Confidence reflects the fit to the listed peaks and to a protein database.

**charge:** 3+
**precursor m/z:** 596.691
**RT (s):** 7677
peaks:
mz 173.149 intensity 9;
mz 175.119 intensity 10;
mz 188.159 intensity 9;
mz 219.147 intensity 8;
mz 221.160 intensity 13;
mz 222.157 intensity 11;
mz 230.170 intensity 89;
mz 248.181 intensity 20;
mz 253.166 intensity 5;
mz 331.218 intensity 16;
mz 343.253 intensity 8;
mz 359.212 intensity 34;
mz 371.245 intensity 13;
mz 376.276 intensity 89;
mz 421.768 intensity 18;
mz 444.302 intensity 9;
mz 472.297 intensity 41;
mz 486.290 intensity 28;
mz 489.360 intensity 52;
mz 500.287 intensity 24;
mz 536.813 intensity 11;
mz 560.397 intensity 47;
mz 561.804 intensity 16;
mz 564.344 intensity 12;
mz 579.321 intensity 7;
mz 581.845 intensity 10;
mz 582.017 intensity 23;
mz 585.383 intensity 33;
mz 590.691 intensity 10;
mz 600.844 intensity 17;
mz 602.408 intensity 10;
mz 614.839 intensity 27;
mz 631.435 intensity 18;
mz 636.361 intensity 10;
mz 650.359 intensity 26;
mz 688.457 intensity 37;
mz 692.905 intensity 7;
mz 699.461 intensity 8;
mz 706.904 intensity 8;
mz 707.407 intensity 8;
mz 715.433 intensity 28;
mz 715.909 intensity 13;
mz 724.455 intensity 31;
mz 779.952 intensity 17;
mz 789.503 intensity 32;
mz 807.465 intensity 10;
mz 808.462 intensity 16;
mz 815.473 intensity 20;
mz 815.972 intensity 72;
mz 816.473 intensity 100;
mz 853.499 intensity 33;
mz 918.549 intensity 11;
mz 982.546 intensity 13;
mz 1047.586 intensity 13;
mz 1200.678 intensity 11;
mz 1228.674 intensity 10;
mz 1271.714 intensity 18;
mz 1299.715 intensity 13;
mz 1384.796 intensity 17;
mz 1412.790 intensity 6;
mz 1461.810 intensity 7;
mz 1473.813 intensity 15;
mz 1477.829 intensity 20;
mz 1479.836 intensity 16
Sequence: [TMT6plex]-ELLREETGAALK[TMT6plex]
Assignment confidence: 0.99
Chemical formula: C73[13C]8H140N18[15N]2O24; Calculated monoisotopic mass: 1787.0558 Da; Share of listed intensity explained: 59%; Protein match: Collagen alpha-1(XVIII) chain (COL18A1, P39060); Protein positions: 675-686; Species: Homo sapiens; Measured neutral mass: 1787.051 Da
Fragment assignments:
230.170: whole tag
331.218: a1
359.212: b1
371.245: b4^2
376.276: y1
444.302: a2
472.297: b2
489.360: y2
500.287: b6^2
560.397: y3
579.321: b8^2
585.383: b3
590.691: p-H2O^3
614.839: b9^2
631.435: y4
650.359: b10^2
688.457: y5
706.904: b11^2
707.407: b11^2+i
715.433: y11^2
724.455: b4-NH3
789.503: y6
853.499: b5-NH3
918.549: y7
982.546: b6-NH3
1047.586: y8
1200.678: a9
1228.674: b9
1271.714: a10
1299.715: b10
1384.796: a11
1412.790: b11

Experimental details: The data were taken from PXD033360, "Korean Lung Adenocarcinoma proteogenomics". The sample was taken from Homo sapiens. Sample conditions: material: lung tissue; clinical group: never-smoker lung adenocarcinoma without EGFR or ALK alteration; extract: tryptic peptides, high-pH reversed-phase fraction, global proteome; fraction: 15. Digestion: trypsin. The instrument was Q Exactive, and the fragmentation method was HCD.